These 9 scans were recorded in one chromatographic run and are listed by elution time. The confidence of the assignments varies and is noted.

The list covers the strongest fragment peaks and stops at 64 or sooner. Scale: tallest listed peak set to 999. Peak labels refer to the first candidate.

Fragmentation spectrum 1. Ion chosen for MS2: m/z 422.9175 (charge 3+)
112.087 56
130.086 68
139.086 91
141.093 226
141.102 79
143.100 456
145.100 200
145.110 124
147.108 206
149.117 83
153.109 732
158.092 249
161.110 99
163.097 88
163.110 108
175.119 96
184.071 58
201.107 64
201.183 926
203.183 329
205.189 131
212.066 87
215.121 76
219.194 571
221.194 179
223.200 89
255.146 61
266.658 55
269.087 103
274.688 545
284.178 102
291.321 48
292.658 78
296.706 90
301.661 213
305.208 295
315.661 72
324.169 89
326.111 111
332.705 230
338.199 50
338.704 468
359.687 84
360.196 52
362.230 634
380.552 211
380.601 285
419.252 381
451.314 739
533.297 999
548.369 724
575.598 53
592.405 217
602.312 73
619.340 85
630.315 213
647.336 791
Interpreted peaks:
451.314 y1
548.369 y2
274.688 y2++
362.230 b1
419.252 b2
533.297 b3
647.336 b4
630.315 b4-NH3
619.340 a4
305.208 intact tag
Match: [iTRAQ8plex]-GGNNAPK[iTRAQ8plex] selected as M+1
Confidence: high, 99%
Runners-up: none
Monoisotopic mass: 1264.7349 Da

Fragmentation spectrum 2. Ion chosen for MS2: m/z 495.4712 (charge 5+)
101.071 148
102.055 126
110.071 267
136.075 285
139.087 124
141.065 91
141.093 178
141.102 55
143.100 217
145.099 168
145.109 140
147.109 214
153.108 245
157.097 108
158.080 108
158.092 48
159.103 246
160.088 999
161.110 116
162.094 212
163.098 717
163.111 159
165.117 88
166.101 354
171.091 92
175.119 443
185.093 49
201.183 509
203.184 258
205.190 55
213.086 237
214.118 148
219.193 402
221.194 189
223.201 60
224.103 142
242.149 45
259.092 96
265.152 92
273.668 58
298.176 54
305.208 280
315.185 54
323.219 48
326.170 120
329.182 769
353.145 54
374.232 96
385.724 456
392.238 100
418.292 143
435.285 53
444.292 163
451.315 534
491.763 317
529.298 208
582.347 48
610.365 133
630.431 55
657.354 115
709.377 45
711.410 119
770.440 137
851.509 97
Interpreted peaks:
175.119 y1
444.292 y4
392.238 b1
529.298 b2
265.152 b2++
657.354 b3
329.182 b3++
770.440 b4
385.724 b4++
491.763 b6++
158.092 y1-NH3
315.185 y6-NH3++
326.170 internal LPD
101.071 imm. Q
102.055 imm. E
110.071 imm. H
305.208 intact tag
Match: [iTRAQ8plex]-SHQLPDIIGTTEETTTGIVR selected as M+1
Confidence: medium, 80%
Runners-up: none

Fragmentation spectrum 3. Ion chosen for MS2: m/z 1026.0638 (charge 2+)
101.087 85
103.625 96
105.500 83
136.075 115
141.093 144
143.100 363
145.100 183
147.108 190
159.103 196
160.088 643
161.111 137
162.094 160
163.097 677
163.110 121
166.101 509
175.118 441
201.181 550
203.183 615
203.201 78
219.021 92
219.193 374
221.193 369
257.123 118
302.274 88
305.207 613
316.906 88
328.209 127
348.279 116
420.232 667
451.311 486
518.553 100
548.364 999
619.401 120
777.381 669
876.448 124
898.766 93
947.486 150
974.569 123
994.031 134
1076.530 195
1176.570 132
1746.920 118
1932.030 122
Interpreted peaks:
451.311 y1
548.364 y2
619.401 y3
974.569 y6
420.232 b1
777.381 b4
876.448 b5
947.486 b6
1076.530 b7
305.207 intact tag
Match: [iTRAQ8plex]-DLQ[Deamidated]DVAEVQQAPK[iTRAQ8plex] selected as M+1
Confidence: fairly high, 90%
Runners-up: none
Monoisotopic mass: 2049.1204 Da

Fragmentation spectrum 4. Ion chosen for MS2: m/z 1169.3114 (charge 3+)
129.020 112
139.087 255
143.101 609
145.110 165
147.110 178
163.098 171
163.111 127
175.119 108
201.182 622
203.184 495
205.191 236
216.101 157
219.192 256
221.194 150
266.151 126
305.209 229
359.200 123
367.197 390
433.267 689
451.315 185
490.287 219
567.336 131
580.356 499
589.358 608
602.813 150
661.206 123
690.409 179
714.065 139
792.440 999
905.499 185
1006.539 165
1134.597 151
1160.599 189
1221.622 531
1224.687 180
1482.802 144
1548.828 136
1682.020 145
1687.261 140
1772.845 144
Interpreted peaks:
451.315 y1
580.356 y2
792.440 y4
433.267 b1
490.287 b2
589.358 b3
690.409 b4
905.499 b6
1006.539 b7
1134.597 b8
1221.622 b9
305.209 intact tag
Match: [iTRAQ8plex]-QGVTTNTQSPSVTLAYGISAK[iTRAQ8plex]PDEK[iTRAQ8plex] selected as M+1
Confidence: fairly high, 90%
Runners-up: none
Monoisotopic mass: 3503.9240 Da

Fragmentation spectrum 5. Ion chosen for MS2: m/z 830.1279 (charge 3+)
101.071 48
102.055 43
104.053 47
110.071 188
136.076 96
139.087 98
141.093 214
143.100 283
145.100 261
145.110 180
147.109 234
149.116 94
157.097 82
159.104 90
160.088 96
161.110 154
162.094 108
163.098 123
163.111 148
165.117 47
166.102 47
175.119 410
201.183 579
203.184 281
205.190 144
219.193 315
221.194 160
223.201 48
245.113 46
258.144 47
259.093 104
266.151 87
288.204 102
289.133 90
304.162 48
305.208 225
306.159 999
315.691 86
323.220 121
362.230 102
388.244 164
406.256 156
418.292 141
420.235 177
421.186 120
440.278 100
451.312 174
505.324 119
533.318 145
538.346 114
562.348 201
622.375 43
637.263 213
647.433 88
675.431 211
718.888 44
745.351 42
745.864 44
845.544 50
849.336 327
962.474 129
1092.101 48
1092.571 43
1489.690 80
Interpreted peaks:
175.119 y1
306.159 y2
421.186 y3
637.263 y5
849.336 y7
406.256 b1
505.324 b2
562.348 b3
675.431 b4
845.544 b6
289.133 y2-NH3
647.433 a4
104.053 imm. M
Match: [iTRAQ8plex]-TVGLLGLTFK[iTRAQ8plex]PDTDDMR selected as M+1
Confidence: high, 99%
Runners-up: none
Monoisotopic mass: 2486.3664 Da

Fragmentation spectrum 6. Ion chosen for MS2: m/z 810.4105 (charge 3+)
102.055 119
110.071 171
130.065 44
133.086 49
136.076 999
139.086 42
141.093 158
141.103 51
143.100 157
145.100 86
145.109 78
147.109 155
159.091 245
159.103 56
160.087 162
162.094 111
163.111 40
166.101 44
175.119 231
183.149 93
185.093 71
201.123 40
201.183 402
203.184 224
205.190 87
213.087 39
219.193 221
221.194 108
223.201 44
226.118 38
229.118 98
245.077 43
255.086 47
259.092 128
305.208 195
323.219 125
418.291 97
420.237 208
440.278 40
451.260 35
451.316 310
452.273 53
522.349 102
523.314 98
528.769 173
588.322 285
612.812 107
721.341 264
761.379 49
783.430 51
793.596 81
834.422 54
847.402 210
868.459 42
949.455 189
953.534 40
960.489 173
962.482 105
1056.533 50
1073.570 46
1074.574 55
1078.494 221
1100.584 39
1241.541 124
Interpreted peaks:
175.119 y1
451.260 y3
588.322 y4
847.402 y7
960.489 y8
1073.570 y9
420.237 b1
721.341 b3
834.422 b4
949.455 b5
1078.494 b6
1241.541 b7
1056.533 y9-NH3
528.769 y9-NH3++
201.123 internal LS
229.118 internal DI
245.077 internal DE
102.055 imm. E
110.071 imm. H
136.076 imm. Y
159.091 imm. W
1074.574 y9 M+1
Match: [iTRAQ8plex]-DWDIDEYLILSGDHLYR selected as M+2
Confidence: high, 99%
Runners-up: none
Monoisotopic mass: 2426.2061 Da

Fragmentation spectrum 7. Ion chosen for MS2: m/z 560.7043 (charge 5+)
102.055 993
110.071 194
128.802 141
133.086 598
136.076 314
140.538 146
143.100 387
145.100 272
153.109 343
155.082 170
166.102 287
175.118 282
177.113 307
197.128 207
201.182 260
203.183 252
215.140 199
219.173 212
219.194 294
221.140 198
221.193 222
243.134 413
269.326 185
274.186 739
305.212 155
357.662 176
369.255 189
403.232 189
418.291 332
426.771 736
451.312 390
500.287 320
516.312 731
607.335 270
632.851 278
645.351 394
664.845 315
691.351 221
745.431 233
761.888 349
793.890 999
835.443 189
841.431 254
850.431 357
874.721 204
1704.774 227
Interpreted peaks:
175.118 y1
274.186 y2
403.232 y3
516.312 y4
645.351 y5
369.255 b1++
426.771 b2++
500.287 b3++
607.335 b5++
664.845 b6++
793.890 b8++
850.431 b9++
841.431 b9-H2O++
102.055 imm. E
305.212 intact tag
Match: [iTRAQ8plex]-K[iTRAQ8plex]DM[Oxidation]VDDEELLELVELEVR selected as M+1
Confidence: high, 99%
Runners-up: none
Monoisotopic mass: 2797.4881 Da

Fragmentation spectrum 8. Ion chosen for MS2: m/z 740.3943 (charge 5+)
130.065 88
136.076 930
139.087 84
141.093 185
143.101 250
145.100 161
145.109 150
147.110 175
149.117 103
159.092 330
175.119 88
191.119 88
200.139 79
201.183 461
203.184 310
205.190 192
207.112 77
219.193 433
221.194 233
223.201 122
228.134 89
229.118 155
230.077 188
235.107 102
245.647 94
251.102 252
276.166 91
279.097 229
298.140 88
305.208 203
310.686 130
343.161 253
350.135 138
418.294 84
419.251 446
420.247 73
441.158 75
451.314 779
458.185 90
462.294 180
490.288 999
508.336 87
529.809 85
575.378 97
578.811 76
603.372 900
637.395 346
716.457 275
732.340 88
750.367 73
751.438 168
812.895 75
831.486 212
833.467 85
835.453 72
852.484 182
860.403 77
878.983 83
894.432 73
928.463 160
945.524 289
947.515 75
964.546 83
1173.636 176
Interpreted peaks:
451.314 y1
637.395 y2
751.438 y3
852.484 y4
878.983 y9++
419.251 b1
490.288 b2
603.372 b3
716.457 b4
831.486 b5
945.524 b6
1173.636 b8
310.686 y2-NH3++
835.453 y4-NH3
462.294 a2
575.378 a3
200.139 internal NL-CO
207.112 internal YA-CO
228.134 internal NL
229.118 internal ID
230.077 internal DN
235.107 internal YA
251.102 internal DY-CO
279.097 internal DY
343.161 internal IDN
350.135 internal DYA
458.185 internal DNLD
136.076 imm. Y
159.092 imm. W
305.208 intact tag
Match: [iTRAQ8plex]-NAIIDNLDYAFTN[Deamidated]GIDK[iTRAQ8plex]DEITNWK[iTRAQ8plex] selected as M+1
Confidence: fairly high, 85%
Runners-up: none
Monoisotopic mass: 3695.9451 Da

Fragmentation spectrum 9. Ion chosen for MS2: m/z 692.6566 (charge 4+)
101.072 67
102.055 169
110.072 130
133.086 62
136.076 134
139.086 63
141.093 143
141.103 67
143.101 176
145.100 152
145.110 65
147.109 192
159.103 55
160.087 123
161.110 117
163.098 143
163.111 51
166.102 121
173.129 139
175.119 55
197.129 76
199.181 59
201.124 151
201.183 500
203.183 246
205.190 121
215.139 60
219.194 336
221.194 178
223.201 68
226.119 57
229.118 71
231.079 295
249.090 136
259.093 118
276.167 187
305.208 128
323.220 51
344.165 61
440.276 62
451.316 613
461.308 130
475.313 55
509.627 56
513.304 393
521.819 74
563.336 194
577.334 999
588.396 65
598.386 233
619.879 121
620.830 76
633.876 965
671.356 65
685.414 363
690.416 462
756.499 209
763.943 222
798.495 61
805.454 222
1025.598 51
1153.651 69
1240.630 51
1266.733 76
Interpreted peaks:
451.316 y1
598.386 y2
685.414 y3
798.495 y4
461.308 b1
756.499 b4
1025.598 b7
513.304 b7++
1153.651 b8
577.334 b8++
1266.733 b9
633.876 b9++
690.416 b10++
763.943 b11++
805.454 b12-H2O++
173.129 internal TV-CO
197.129 internal PV
201.124 internal TV
229.118 internal VE
231.079 internal M[Oxidation]T-H2O
249.090 internal M[Oxidation]T
101.072 imm. Q
102.055 imm. E
Match: [iTRAQ8plex]-RPVVPGDQLIM[Oxidation]TVELLSFK[iTRAQ8plex] selected as M+1
Confidence: high, 99%
Runners-up: none
Monoisotopic mass: 2765.5975 Da

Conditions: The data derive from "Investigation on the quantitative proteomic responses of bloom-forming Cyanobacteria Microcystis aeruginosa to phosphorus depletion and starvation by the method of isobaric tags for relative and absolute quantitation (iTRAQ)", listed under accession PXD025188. The sample derives from Microcystis aeruginosa. Digestion: trypsin. Fragmentation by HCD; spectra measured on Q Exactive HF.